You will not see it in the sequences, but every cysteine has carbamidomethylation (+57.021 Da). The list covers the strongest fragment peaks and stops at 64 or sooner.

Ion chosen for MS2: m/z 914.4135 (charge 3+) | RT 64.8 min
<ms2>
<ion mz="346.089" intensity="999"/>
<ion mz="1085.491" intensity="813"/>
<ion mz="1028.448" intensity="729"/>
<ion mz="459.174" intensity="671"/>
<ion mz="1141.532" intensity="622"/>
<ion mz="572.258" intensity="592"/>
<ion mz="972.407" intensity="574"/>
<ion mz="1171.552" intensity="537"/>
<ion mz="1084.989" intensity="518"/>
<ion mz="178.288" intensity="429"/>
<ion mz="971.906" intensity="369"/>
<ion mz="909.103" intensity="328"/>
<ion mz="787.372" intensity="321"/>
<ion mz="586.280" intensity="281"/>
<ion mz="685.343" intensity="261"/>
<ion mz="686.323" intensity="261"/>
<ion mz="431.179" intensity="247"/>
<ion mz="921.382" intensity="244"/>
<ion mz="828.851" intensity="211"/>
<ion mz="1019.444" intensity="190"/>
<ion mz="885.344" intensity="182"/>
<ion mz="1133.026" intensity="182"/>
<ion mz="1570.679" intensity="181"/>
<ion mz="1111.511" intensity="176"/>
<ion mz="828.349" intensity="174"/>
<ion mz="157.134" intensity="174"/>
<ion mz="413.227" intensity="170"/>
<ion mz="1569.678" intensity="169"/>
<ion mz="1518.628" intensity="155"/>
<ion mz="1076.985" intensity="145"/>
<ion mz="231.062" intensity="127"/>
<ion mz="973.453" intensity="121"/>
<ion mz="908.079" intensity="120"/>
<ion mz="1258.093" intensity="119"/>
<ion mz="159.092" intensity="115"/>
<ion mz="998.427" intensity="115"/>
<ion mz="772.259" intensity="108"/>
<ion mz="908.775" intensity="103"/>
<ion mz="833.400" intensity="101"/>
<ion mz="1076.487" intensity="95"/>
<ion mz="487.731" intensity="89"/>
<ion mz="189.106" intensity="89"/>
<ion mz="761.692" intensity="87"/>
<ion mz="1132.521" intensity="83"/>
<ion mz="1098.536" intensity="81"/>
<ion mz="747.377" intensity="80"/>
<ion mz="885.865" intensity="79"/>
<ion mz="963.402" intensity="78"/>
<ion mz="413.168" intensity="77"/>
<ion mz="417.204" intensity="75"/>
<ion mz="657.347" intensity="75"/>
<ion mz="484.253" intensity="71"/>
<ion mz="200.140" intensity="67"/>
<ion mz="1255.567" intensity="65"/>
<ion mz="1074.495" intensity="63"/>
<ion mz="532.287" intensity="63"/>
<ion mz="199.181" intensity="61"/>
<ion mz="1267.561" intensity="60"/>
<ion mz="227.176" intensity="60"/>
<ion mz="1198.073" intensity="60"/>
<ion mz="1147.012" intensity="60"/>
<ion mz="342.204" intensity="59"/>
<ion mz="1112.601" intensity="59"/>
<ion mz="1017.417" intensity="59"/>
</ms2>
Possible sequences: {"DDDILILTADH(ox)GCDPTWTGTDHTR": 0.70}
Precursor neutral mass: 2740.219 Da
Assigned peaks:
159.092: immonium W
199.181: internal-IL-CO
227.176: internal-IL
231.062: b(2)
342.204: internal-DIL
346.089: b(3)
413.227: y(3)
431.179: a(4)
459.174: b(4)
572.258: b(5)
586.280: y(10)²⁺
657.347: a(6)
685.343: b(6)
686.323: y(6)
787.372: y(7)
828.851: y(14)²⁺
963.402: y(17)-H2O²⁺
972.407: y(17)²⁺
973.453: y(8)
1019.444: b(18)-H2O²⁺
1028.448: b(18)²⁺
1074.495: y(9)
1076.487: y(19)-H2O²⁺
1076.985: y(19)-NH3²⁺
1085.491: y(19)²⁺
1133.026: y(20)-H2O²⁺
1171.552: y(10)
1570.679: b(14)

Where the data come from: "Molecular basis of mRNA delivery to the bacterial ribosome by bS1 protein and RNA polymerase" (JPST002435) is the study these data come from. The sample is from Escherichia coli. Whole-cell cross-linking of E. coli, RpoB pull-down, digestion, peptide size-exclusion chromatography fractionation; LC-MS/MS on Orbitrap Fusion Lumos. Sample details: fraction: peptide SEC fraction 8. Digestion was done with trypsin. Instrument: Orbitrap Fusion Lumos (fragmentation by HCD).